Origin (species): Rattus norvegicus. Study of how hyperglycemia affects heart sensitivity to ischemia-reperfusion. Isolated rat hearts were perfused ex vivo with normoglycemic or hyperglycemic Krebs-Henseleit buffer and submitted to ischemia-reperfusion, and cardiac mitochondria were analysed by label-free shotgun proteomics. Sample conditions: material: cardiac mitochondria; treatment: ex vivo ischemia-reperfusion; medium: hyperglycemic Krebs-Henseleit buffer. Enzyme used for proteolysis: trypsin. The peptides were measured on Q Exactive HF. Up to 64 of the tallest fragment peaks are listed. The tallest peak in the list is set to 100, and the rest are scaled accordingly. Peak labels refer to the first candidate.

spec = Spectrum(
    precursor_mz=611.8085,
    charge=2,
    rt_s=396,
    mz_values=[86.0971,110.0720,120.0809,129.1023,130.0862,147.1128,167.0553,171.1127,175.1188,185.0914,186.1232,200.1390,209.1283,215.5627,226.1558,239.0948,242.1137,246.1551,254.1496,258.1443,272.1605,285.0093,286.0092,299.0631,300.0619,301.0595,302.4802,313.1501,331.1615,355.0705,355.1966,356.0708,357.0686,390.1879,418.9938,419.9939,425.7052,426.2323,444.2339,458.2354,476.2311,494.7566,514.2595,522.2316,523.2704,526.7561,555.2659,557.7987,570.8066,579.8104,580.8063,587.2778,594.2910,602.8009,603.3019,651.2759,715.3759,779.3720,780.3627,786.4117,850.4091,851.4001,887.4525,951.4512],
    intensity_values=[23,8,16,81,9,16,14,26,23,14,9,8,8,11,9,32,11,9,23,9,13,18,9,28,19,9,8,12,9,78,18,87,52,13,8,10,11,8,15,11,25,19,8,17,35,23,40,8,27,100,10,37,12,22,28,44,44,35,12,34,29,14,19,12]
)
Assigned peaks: 175.1188 is y1; 246.1551 is y2; 522.2316 is y4; 651.2759 is y5; 779.3720 is y6; 390.1879 is y6 2+; 850.4091 is y7; 425.7052 is y7 2+; 951.4512 is y8; 476.2311 is y8 2+; 526.7561 is y9 2+; 555.2659 is y10 2+; 171.1127 is b2; 272.1605 is b3; 458.2354 is y4-CH4SO; 587.2778 is y5-CH4SO; 715.3759 is y6-CH4SO; 786.4117 is y7-CH4SO; 887.4525 is y8-CH4SO; 444.2339 is y8-CH4SO 2+; 494.7566 is y9-CH4SO 2+; 523.2704 is y10-CH4SO 2+; 254.1496 is b3-H2O; 355.1966 is b4-H2O; 426.2323 is b5-H2O; 579.8104 is precursor-CH4SO 2+; 602.8009 is precursor-H2O 2+; 331.1615 is internal GTTA; 86.0971 is immonium L/I; 603.3019 is precursor-H2O 2+ isotope
Top candidate: LGTTAKEEM(+15.99)AR
Estimated confidence: confident, 99%
Other contenders: none
Modifications: oxidation on M9
Theoretical neutral mass: 1221.6023 Da
Mass error: +0.1 ppm
Backbone bonds with an ion: 9 of 10
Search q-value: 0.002
From protein: Succinate dehydrogenase cytochrome b560 subunit, mitochondrial (Sdhc, F7FI92)
Residues: 30-40
Neutral mass: 1221.602 Da
Residues whose order the peaks leave open: E8-M9